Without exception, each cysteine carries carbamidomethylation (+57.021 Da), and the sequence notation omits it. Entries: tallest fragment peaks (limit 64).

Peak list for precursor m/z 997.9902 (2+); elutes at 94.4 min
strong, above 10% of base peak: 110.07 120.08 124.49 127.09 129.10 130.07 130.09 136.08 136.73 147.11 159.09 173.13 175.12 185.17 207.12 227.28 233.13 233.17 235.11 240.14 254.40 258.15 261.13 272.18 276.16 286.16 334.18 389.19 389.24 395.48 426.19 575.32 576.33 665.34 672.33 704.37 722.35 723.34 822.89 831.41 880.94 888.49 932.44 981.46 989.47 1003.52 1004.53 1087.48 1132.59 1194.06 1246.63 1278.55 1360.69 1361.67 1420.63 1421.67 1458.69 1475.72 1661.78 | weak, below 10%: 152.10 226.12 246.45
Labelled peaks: 147.11 = y1 +K, 276.16 = y2 +E, 389.24 = y3 +L, 575.32 = y4 +W, 704.37 = y5 +E, 888.49 = y7 +LA, 1003.52 = y8 +D, 1246.63 = y10 +N[+0.9840]K, 1360.69 = y11 +N, 1475.72 = y12 +D, 1661.78 = y13 +W, 831.41 = y13++, 880.94 = y14++ +V, 235.11 = b2 +AY, 334.18 = b3 +V, 1420.63 = b12, 129.10 = y1-H2O, 130.09 = y1-NH3, 258.15 = y2-H2O, 672.33 = y11-NH3++, 1458.69 = y12-NH3, 822.89 = y13-NH3++, 207.12 = a2, 989.47 = parent-NH3++, 286.16 = VW internal, 136.08 = Y immonium, 159.09 = W immonium
Rank 1: AYVWDNN[+0.9840]KDLAEWLEK - 0.80; alternatively AYVWDN[+0.9840]NKDLAEWLEK - 0.10
The peaks do not settle the modification site.
Protein match: Acetyl-CoA carboxylase 1 (ACACA, Q13085)
Residues: 2261-2276
Protein's organism: Homo sapiens
Neutral mass: 1993.966 Da

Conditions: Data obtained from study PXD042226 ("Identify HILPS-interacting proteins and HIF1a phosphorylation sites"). Organism(s): Homo sapiens. Sample details: material: RNA pull-down eluate; treatment: bait: biotinylated antisense HILPS RNA (control). Proteins were subjected to digestion with trypsin. The fragmentation method was HCD, and the measurements were made on Q Exactive.